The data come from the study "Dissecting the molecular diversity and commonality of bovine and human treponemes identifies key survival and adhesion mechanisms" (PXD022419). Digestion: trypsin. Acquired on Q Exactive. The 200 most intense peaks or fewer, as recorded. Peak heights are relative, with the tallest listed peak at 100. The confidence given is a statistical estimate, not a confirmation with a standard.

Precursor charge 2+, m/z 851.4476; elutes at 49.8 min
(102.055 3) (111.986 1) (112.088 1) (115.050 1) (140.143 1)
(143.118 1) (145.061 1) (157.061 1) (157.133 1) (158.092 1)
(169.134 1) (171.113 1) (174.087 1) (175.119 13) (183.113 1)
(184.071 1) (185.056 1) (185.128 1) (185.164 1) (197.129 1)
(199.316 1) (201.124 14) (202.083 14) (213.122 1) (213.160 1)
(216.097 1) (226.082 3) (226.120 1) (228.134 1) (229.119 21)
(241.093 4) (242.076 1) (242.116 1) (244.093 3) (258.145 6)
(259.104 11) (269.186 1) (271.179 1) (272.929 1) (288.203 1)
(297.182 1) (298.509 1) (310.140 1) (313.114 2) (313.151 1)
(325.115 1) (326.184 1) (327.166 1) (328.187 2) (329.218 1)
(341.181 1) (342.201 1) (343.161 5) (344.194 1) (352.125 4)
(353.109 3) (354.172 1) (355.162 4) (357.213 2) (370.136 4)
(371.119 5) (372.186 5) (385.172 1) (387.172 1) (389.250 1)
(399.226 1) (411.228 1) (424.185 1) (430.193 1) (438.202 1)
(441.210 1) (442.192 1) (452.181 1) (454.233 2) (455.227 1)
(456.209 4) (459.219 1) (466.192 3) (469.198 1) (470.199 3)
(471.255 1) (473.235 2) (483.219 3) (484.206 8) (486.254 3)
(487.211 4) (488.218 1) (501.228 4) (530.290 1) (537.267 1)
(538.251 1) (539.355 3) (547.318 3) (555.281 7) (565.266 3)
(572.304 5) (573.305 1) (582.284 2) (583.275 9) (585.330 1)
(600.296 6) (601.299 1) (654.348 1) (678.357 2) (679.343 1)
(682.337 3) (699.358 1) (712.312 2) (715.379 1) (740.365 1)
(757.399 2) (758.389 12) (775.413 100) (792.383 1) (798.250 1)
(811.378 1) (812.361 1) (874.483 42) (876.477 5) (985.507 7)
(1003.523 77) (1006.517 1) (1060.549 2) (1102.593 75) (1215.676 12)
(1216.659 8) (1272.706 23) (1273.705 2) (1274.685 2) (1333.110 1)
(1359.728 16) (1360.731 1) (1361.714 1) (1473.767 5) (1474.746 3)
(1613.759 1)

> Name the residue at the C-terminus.
Residue: arginine (R).

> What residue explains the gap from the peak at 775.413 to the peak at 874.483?
The observed gap, 99.070, agrees with the residue mass of valine (V), 99.068.

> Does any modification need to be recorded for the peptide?
Nope.

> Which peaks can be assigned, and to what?
  175.119 y1
  288.203 y2
  389.250 y3
  547.318 y5
  678.357 y6
  775.413 y7
  874.483 y8
  1003.523 y9
  1102.593 y10
  1215.676 y11
  1272.706 y12
  1359.728 y13
  1473.767 y14
  229.119 b2
  343.161 b3
  430.193 b4
  487.211 b5
  600.296 b6
  699.358 b7
  158.092 y1-NH3
  271.179 y2-NH3
  530.290 y5-NH3
  757.399 y7-H2O
  758.389 y7-NH3
  985.507 y9-H2O
  469.198 b5-H2O
  582.284 b6-H2O
  583.275 b6-NH3
  682.337 b7-NH3
  811.378 b8-NH3
  1006.517 b10-H2O
  201.124 a2
  459.219 a5
  572.304 a6
  143.118 GL-CO internal
  145.061 SG internal
  169.134 VP-CO internal
  171.113 GL internal
  174.087 NS-CO internal
  184.071 NS-H2O internal
  185.164 LV-CO internal
  197.129 VP internal
  202.083 NS internal
  213.160 LV internal
  216.097 EN-CO internal
  226.082 EN-H2O internal
  241.093 NSG-H2O internal
  244.093 EN internal
  258.145 SGL internal
  259.104 NSG internal
  328.187 VEV internal
  342.201 LVE internal
  357.213 SGLV internal
  372.186 NSGL internal
  387.172 PMGT internal
  399.226 GLVE internal
  488.218 PMGTT internal
  601.299 PMGTTL internal
  102.055 E immonium
  112.088 R-NH3 immonium
  573.305 a6 iso1
  1273.705 y12 iso1
  1360.731 y13 iso1

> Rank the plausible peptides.
1. VENSGLVEVPMGTTLR [0.99]

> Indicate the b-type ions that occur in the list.
b2, b3, b4, b5, b6 and b7.

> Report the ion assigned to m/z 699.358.
m/z 699.358 is identified as b7, representing the first 7 residues (VENSGLV), charge 1+.

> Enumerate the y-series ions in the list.
y1, y2, y3, y5, y6, y7, y8, y9, y10, y11, y12, y13 and y14.

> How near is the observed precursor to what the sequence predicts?
Since the calculated m/z is 851.4456, the error works out to +2.3 ppm.